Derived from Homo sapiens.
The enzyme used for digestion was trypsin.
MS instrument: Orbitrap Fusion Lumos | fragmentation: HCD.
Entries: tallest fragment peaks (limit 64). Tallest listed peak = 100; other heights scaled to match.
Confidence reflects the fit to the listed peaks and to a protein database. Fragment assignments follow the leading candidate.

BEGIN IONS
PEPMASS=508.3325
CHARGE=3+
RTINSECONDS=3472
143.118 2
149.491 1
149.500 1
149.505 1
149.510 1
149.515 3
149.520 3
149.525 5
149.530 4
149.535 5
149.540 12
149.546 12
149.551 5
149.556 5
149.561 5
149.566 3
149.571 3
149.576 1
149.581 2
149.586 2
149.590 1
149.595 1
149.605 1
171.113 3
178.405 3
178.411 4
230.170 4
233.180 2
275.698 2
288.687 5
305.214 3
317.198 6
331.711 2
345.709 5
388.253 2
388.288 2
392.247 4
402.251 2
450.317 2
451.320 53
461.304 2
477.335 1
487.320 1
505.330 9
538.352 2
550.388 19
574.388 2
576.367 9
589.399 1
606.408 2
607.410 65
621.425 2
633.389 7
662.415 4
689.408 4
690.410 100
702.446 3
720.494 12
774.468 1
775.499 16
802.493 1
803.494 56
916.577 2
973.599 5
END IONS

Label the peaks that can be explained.
y1+ = 451.320, y2+ = 550.388, y2++ = 275.698, y3+ = 607.410, y4+ = 720.494, b1+ = 392.247, b2+ = 505.330, b3+ = 576.367, b4+ = 633.389, b5+ = 690.410, b6+ = 803.494, b7+ = 916.577, b8+ = 973.599, y3-H2O+ = 589.399, b2-H2O+ = 487.320, a2+ = 477.335, a5+ = 662.415, a6+ = 775.499, GI-CO internal = 143.118, GI internal = 171.113, whole tag = 305.214

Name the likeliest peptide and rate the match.
[TMTpro]-SLAGGIIGVK[TMTpro] - very high, 99%